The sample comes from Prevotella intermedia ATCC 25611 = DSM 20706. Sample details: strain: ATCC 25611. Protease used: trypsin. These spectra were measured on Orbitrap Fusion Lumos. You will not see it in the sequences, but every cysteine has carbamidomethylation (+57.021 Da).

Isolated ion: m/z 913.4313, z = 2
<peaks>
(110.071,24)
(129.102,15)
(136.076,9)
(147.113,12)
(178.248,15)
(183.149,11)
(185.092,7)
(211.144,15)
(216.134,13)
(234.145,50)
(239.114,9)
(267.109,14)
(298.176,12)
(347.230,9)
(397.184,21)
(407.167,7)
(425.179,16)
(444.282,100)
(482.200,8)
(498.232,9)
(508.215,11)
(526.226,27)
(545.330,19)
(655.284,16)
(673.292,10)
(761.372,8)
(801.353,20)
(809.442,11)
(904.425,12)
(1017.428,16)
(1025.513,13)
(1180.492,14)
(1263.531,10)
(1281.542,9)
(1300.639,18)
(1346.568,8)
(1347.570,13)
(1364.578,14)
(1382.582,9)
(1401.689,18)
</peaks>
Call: GTEHTFQTDYTTPLSK, probability 0.99
Modified residues: none
Monoisotopic mass: 1824.8530 Da
Precursor mass error: -2.7 ppm
Matched intensity: 92%
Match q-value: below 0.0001
Observed mass: 1824.848 Da
Ion assignments:
ion	m/z
y1	147.113
y2	234.145
y3	347.230
y4	444.282
y5	545.330
y7	809.442
y9	1025.513
y11	1300.639
y12	1401.689
b4	425.179
b5	526.226
b6	673.292
b7	801.353
b9	1017.428
b10	1180.492
b11	1281.542
b12	1382.582
y1-18	129.102
y2-18	216.134
y13-17^2	761.372
b4-18	407.167
b5-18	508.215
b6-18	655.284
b11-18	1263.531
b12-18	1364.578
a4	397.184
a5	498.232
precursor-18^2	904.425
int. PL-28	183.149
int. PL	211.144
int. HT	239.114
int. EH	267.109
int. PLS	298.176
Imm-H	110.071
Imm-Y	136.076